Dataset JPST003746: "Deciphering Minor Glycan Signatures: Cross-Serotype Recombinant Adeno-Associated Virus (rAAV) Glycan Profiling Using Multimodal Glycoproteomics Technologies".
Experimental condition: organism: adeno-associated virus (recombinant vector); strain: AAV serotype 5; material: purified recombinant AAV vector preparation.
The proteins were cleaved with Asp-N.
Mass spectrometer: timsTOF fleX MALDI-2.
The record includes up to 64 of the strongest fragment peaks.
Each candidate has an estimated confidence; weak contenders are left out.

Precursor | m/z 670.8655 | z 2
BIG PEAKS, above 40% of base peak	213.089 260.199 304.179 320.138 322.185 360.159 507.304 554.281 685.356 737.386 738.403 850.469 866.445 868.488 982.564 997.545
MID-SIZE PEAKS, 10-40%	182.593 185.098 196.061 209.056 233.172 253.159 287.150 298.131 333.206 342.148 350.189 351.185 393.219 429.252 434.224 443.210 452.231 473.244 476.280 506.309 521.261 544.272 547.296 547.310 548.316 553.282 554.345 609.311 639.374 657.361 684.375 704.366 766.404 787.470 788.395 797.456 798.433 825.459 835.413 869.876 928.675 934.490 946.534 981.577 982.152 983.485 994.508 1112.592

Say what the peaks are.
213.089	b2+
260.199	y2+
342.148	b3-H2O+
360.159	b3+
429.252	int(PFIA)
473.244	b4+
476.280	y4+
544.272	b5+
547.310	y5+
657.361	b6+
684.375	y6+
797.456	y7+
868.488	y8+
981.577	y9+
994.508	b9+

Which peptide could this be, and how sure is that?
DPFIAIHAESKL (99%)

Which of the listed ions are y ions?
y2, y4, y5, y6, y7, y8 and y9.

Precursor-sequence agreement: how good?
theoretical_mz=670.8641; error=+2.1 ppm.

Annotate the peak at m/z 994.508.
m/z 994.508 is identified as b9+, representing the first 9 residues (DPFIAIHAE), charge 1+.